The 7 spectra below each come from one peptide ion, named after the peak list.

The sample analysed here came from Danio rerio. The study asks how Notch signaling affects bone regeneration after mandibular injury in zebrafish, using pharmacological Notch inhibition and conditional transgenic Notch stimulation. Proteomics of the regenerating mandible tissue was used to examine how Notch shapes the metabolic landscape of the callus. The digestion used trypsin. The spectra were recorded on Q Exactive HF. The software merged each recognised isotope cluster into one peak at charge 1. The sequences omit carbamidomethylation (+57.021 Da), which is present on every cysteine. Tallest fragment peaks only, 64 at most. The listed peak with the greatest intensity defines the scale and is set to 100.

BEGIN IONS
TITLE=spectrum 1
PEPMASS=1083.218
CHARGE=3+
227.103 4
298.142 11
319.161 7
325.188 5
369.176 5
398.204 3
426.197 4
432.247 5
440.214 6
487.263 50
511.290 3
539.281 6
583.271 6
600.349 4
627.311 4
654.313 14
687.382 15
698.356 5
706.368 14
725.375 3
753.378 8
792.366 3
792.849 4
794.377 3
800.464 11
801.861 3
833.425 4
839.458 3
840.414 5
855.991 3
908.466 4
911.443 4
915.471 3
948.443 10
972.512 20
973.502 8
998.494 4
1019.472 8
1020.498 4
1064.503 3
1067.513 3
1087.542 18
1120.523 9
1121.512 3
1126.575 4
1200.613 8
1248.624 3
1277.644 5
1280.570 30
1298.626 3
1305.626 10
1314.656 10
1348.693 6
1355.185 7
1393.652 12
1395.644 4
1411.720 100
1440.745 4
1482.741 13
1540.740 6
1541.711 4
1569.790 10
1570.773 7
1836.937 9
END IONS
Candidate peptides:
1. APEAGLDVSASKPDLNLSAPNIDGDISIPNTR (prob. 99%)
Peak labels:
- 227.103: int(PE)
- 298.142: b3+
- 325.188: int(PNI)
- 369.176: b4+
- 398.204: a5+
- 426.197: b5+
- 440.214: int(PDLN)
- 487.263: y4+
- 511.290: a6+
- 539.281: b6+
- 583.271: int(PEAGLD)
- 600.349: y5+
- 654.313: b7+
- 687.382: y6+
- 706.368: y13++
- 753.378: b8+
- 800.464: y7+
- 833.425: y16-NH3++
- 840.414: b9+
- 911.443: b10+
- 972.512: y9+
- 998.494: b11+
- 1087.542: y10+
- 1126.575: b12+
- 1200.613: y11+
- 1314.656: y12+
- 1355.185: y26++
- 1411.720: y13+
- 1482.741: y14+
- 1569.790: y15+
- 1836.937: b19+

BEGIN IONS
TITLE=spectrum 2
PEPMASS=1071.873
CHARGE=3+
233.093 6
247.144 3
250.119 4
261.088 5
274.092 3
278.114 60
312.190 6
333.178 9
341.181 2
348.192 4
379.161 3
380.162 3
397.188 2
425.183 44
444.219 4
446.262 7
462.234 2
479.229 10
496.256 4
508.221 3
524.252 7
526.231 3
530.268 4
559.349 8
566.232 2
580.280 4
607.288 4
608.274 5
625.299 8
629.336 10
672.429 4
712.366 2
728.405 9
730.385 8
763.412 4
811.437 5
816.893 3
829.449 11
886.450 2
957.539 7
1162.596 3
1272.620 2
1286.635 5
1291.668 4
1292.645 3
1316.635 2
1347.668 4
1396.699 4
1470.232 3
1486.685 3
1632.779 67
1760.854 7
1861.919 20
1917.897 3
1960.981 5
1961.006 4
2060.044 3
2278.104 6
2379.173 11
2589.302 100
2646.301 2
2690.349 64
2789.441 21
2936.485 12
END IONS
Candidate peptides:
1. YNFVTPLTSMVVTKPEDEFNNDILIADK (prob. 99%)
Peak labels:
- 247.144: int(FV)
- 250.119: a2+
- 261.088: b2-NH3+
- 278.114: b2+
- 312.190: int(TPL)
- 333.178: y3+
- 348.192: int(FVT)
- 397.188: a3+
- 425.183: b3+
- 446.262: y4+
- 462.234: int(NFVT)
- 496.256: a4+
- 524.252: b4+
- 530.268: int(PLTSM)
- 559.349: y5+
- 607.288: b5-H2O+
- 608.274: b5-NH3+
- 625.299: b5+
- 629.336: int(PLTSMV)
- 672.429: y6+
- 816.893: y14++
- 1162.596: y10+
- 1286.635: y23-NH3++
- 1291.668: y11+
- 1632.779: y14+
- 1760.854: y15+
- 1861.919: y16+
- 1960.981: y17+
- 2060.044: y18+
- 2278.104: y20+
- 2379.173: y21+
- 2589.302: y23+
- 2690.349: y24+
- 2789.441: y25+
- 2936.485: y26+

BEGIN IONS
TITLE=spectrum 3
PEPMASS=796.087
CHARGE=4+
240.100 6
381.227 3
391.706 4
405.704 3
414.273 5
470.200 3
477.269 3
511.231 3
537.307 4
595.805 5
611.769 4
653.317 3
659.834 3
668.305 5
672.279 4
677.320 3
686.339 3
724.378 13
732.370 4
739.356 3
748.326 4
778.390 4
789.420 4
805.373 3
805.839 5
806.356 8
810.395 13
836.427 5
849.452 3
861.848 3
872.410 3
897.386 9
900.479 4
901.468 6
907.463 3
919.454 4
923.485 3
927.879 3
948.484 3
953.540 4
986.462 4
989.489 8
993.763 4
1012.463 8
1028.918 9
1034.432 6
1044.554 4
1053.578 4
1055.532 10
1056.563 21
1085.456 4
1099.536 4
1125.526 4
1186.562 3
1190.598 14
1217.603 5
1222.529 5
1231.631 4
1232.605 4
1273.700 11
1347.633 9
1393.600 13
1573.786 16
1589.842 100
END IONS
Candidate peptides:
1. SDPEFHWLISDDEDTTASTHNDNTYDR (prob. 90%)
Peak labels:
- 611.769: y10++
- 668.305: y5+
- 748.326: y13++
- 805.839: y14++
- 861.848: y15-NH3++
- 897.386: y7+
- 927.879: y16++
- 993.763: y25+++
- 1012.463: b8+
- 1028.918: y18++
- 1034.432: y8+
- 1085.456: y19++
- 1125.526: b9+
- 1222.529: y10+

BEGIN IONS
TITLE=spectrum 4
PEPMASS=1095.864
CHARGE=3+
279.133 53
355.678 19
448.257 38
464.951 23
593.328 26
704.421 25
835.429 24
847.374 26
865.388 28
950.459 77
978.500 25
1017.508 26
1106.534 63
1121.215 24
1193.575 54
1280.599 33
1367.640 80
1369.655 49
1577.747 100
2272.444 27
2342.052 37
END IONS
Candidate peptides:
1. SSFAGMANVIVMELGSNPLSSSGVDNGAFADLK (prob. 90%)
Peak labels:
- 593.328: y5+
- 835.429: y8+
- 847.374: b9-H2O+
- 865.388: b9+
- 950.459: y9+
- 1106.534: y11+
- 1193.575: y12+
- 1280.599: y13+
- 1367.640: y14+
- 1577.747: b16-NH3+

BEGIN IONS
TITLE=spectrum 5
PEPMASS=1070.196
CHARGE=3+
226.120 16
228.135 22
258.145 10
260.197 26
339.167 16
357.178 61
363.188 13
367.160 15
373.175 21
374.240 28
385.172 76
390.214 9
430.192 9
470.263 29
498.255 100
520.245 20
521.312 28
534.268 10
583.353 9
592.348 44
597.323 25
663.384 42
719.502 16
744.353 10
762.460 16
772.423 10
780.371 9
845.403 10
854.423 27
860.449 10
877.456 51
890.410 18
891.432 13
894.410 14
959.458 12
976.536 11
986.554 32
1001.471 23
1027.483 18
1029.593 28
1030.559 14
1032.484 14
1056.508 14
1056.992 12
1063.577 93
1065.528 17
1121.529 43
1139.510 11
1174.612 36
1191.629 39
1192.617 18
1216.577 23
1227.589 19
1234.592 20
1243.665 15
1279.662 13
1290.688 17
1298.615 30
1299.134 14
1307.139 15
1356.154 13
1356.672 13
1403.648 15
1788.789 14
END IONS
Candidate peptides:
1. [Gln->pyro-Glu]-QSSVIVQEIIQNVVENFAEAHGEQNVSEK (prob. 90%)
Peak labels:
- 258.145: y2-H2O+
- 357.178: a4+
- 363.188: y3+
- 367.160: b4-H2O+
- 385.172: b4+
- 430.192: int(NVSE)
- 470.263: a5+
- 498.255: b5+
- 597.323: b6+
- 780.371: y14++
- 854.423: b8+
- 890.410: y8+
- 894.410: y16++
- 1027.483: y9+
- 1063.577: b10-NH3+
- 1121.529: y20++
- 1191.629: b11-NH3+
- 1298.615: y12+
- 1356.154: y24++

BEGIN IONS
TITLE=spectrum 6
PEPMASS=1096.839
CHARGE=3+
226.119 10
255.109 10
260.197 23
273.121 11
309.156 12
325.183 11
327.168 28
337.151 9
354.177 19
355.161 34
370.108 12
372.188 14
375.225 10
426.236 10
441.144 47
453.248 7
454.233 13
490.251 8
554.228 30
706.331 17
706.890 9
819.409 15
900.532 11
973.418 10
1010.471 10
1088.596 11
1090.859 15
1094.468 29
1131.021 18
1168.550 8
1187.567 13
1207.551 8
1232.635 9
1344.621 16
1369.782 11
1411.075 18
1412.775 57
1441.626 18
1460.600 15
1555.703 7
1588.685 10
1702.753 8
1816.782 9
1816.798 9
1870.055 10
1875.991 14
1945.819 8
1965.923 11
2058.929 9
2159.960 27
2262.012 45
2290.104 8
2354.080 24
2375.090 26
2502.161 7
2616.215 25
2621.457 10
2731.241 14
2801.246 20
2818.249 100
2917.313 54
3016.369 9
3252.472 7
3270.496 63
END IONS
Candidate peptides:
1. QGSVVSDNQLTTLEDLEDHICDISEDDLK (prob. 99%)
Peak labels:
- 255.109: b3-H2O+
- 260.197: y2+
- 273.121: b3+
- 354.177: b4-H2O+
- 355.161: b4-NH3+
- 372.188: b4+
- 375.225: y3+
- 453.248: b5-H2O+
- 454.233: b5-NH3+
- 490.251: y4+
- 706.331: y6+
- 819.409: y7+
- 973.418: y16++
- 1010.471: b10-H2O+
- 1094.468: y9+
- 1131.021: y19++
- 1187.567: y20++
- 1207.551: y10+
- 1344.621: y11+
- 1441.626: y12-H2O+
- 1588.685: y13+
- 1816.798: y15+
- 1945.819: y16+
- 2058.929: y17+
- 2159.960: y18+
- 2502.161: y21+
- 2616.215: y22+
- 2731.241: y23+
- 2801.246: y24-NH3+
- 2818.249: y24+
- 2917.313: y25+
- 3016.369: y26+

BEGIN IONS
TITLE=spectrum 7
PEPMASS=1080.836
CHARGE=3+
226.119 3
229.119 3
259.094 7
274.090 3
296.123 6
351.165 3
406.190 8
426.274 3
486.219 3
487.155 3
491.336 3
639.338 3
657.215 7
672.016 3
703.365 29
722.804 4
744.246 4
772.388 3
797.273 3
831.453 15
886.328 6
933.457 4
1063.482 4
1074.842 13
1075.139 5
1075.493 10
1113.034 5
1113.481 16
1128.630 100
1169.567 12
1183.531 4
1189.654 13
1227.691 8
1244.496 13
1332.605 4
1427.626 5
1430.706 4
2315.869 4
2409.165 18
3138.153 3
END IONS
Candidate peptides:
1. QPSMDDSAALDMLSSDFSDVPTVKPTVSDGK (prob. 90%)
Peak labels:
- 226.119: b2+
- 229.119: int(LD)
- 296.123: b3-NH3+
- 406.190: y4+
- 657.215: b6-NH3+
- 703.365: y7+
- 744.246: b7-NH3+
- 831.453: y8+
- 886.328: b9-NH3+
- 933.457: y18++
- 1074.842: precursor-H2O+++
- 1075.139: precursor-NH3+++
- 1113.034: y21++
- 1128.630: y11+
- 1169.567: y22++
- 1227.691: y12+
- 1244.496: b12-H2O+
- 2409.165: y23+